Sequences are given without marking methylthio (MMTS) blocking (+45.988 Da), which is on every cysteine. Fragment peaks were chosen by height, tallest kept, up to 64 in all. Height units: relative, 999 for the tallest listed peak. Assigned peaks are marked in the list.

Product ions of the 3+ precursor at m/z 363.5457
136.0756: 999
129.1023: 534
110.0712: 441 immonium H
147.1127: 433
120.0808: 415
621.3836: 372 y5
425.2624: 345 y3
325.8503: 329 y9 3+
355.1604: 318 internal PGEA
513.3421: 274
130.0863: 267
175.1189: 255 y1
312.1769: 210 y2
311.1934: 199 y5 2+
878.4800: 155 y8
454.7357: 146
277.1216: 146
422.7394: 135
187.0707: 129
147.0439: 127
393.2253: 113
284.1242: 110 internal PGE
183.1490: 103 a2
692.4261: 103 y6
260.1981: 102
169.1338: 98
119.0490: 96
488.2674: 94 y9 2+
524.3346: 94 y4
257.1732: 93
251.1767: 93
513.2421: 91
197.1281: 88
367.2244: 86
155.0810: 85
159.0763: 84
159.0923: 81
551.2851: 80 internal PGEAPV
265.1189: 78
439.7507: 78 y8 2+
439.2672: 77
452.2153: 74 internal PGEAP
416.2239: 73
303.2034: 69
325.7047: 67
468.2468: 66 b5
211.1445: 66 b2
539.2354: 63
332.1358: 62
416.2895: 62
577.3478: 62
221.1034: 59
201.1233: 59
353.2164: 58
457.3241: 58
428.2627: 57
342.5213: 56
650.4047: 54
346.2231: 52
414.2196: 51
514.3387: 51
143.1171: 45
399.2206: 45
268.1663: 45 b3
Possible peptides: {"LPGEAPVIHR": "99%"}
PTMs: none | Chemical formula: C49H81N15O13 | Precursor mass error: +1.3 ppm | Matched intensity: 37% | Bond coverage: 9 of 9 | Protein match: Golgi brefeldin A resistant guanine nucleotide exchange factor 1 (Gbf1, F1M8X9) | Stretches of unproven order: none

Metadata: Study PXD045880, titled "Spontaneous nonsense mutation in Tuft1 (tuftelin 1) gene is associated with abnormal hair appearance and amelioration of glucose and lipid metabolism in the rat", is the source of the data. This sample is of Rattus norvegicus origin. Sample conditions: strain: BXH6 recombinant inbred; material: liver; genotype: wild type. The enzyme used for digestion was trypsin. Peptides were fragmented with HCD and the spectra were recorded on Orbitrap Exploris 480.